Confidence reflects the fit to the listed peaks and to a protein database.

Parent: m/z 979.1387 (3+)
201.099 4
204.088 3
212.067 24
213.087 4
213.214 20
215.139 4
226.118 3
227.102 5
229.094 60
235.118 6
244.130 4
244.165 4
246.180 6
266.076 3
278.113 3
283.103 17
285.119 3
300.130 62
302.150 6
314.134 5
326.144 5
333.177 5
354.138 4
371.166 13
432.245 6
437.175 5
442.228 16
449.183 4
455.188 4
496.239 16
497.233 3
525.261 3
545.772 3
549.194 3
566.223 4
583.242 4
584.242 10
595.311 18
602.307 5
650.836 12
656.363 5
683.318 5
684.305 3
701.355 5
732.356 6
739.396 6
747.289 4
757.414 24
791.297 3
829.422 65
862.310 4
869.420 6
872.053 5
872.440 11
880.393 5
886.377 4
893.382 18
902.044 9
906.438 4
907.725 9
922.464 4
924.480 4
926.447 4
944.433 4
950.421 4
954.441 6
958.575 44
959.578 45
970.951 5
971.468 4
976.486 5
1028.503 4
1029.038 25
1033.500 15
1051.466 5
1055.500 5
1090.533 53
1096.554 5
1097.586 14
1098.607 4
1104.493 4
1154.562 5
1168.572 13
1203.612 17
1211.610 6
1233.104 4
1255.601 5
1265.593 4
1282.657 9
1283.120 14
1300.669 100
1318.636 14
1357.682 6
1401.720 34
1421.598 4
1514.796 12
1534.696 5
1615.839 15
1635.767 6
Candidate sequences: {"NNAATEYDPTDKTITPLGGFPHYGEVK": "99%"}
Mods: none | Elemental formula: C131H195N33O44 | Calculated mass: 2934.4036 Da | Precursor error: -3.2 ppm | Bond coverage: 17 of 26 | Protein match: Ribosomal protein L3 (DPMN_024036, A0A9D4LP06) | Organism: Dreissena polymorpha | Precursor neutral mass: 2934.394 Da | Stretches of unproven order: T5-D8, P9-K12, G24-E25, V26-K27
Annotation: 1300.669: y12, 829.422: y7, 300.130: b3, 229.094: b2, 1090.533: y10, 1401.720: y13, 1029.038: y19²⁺, 212.067: b2-NH3, 595.311: y5, 283.103: b3-NH3, 1203.612: y11, 442.228: int PTDK, 1033.500: y9, 1615.839: y15, 1283.120: y23²⁺, 1318.636: y24²⁺, 371.166: b4, 1514.796: y14, 650.836: y12²⁺, 584.242: b6-NH3, 1282.657: y12-H2O, 246.180: y2, 235.118: int PH, 302.150: int GFP, 1635.767: b15, 432.245: y4, 732.356: y6, 701.355: y13²⁺, 683.318: int PHYGEV, 314.134: int DPT, 602.307: y11²⁺, 976.486: y8, 1534.696: b14, 656.363: int PTDKTI, 354.138: b4-NH3, 583.242: b6-H2O, 455.188: b5-NH3, 971.468: b19-H2O²⁺, 1421.598: b13, 201.099: a2, 215.139: int TI, 862.310: b8-NH3, 244.130: int DK, 747.289: b7-NH3, 213.087: int DP, 545.772: y10²⁺

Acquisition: The specimen is from Dreissena polymorpha. The protease here was trypsin. Tandem mass spectra were obtained on Q Exactive.